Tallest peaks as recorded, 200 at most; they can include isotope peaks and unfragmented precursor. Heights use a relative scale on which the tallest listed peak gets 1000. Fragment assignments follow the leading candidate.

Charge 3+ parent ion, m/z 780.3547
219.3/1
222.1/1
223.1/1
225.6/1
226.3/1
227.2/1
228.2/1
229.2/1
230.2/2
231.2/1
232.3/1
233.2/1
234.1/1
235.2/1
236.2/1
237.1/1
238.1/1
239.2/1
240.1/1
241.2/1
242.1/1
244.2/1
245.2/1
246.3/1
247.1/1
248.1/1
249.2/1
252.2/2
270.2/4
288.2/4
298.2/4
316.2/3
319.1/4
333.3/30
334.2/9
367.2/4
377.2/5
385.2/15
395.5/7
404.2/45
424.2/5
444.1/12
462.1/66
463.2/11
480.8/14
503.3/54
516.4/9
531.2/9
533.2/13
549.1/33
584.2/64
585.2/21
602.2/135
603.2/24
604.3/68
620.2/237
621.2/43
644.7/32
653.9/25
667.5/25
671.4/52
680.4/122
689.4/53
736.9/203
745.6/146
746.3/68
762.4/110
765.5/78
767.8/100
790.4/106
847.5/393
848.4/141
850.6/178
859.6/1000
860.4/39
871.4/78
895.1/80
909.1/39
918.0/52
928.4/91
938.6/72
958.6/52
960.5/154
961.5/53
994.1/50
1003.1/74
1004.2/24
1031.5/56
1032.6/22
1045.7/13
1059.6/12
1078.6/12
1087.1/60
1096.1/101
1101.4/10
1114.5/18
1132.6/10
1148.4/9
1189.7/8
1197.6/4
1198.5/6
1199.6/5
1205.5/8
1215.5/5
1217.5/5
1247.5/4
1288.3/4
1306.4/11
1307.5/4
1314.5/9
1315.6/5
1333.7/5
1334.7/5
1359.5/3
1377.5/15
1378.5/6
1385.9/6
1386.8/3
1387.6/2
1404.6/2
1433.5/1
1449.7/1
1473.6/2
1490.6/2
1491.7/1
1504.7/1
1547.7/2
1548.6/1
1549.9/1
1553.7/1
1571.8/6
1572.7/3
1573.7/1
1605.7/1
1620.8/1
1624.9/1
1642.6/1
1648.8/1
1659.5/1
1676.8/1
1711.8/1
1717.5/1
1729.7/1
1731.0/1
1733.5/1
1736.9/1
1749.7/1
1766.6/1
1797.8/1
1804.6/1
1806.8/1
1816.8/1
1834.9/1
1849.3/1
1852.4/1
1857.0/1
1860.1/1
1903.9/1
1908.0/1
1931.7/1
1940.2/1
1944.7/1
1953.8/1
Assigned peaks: none made
Best candidate: no reliable match
Observed mass: 2338.042 Da

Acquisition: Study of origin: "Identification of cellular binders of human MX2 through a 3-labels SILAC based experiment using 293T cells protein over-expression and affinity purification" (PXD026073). Sample from Homo sapiens. The study searches for cellular proteins that bind the interferon-induced antiviral protein MX2 in human 293T cells. Tagged MX2, MX1, the MX2 R11-13A mutant, GFP or GFP fused to the MX2 amino-terminal domain, or empty vector were over-expressed in cells labelled by 3-plex SILAC, affinity purified, pooled and compared by binding protein ratios. Sample details: strain: 293T; material: cell lysate; extract: streptavidin affinity purification. The peptides come from proteins digested with trypsin. Mass spectrometer: LTQ Orbitrap Velos. The fragment scans are low resolution (about ±0.5 m/z).